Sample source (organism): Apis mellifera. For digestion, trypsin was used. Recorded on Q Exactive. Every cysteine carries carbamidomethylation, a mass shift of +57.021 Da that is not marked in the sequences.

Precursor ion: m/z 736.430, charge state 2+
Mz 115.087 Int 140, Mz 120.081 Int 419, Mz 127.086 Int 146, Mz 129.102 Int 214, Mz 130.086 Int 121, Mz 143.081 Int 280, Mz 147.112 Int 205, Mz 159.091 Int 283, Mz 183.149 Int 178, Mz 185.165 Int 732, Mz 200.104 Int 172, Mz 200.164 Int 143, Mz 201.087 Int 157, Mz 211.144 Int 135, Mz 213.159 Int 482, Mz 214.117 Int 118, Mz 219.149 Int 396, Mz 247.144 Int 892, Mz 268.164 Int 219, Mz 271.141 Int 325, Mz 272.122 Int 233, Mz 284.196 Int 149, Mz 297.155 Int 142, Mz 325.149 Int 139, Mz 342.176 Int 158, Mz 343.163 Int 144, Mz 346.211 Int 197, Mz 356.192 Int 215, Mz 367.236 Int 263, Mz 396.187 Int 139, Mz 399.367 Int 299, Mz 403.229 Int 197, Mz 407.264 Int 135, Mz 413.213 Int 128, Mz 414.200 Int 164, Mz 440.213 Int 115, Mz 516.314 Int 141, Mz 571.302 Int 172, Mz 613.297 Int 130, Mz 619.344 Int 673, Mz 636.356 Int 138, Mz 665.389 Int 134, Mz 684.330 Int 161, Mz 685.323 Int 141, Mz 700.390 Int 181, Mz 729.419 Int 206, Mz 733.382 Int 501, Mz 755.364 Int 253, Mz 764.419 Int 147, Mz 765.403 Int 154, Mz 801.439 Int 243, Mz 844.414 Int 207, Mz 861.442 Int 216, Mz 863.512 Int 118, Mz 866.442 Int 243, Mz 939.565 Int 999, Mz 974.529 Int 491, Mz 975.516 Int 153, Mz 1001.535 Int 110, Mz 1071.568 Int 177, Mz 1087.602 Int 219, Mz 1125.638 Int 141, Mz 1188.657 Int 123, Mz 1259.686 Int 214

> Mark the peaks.
imm F = 120.081 | y1-H2O = 129.102 | y1-NH3 = 130.086 | y1 = 147.112 | a2 = 185.165 | b2 = 213.159 | b3 = 284.196 | internal LQN = 356.192 | b4-H2O = 367.236 | y3 = 407.264 | internal NPDL = 440.213 | y5 = 619.344 | y6 = 733.382 | y7-NH3 = 844.414 | y7 = 861.442 | y8 = 974.529 | y9 = 1087.602 | y10 = 1188.657 | y11 = 1259.686

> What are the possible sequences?
LVATILQNPDLFK 99%
Likely also present: AAQAAAEAAAELAAQTTM(ox)LGQAK, 3+, precursor 735.04. Ions: b2 = 143.081 | b3 = 271.141 | b4 = 342.176 | y4 = 403.229 | b5 = 413.213 | y5 = 516.314 | b8 = 684.330 | b9 = 755.364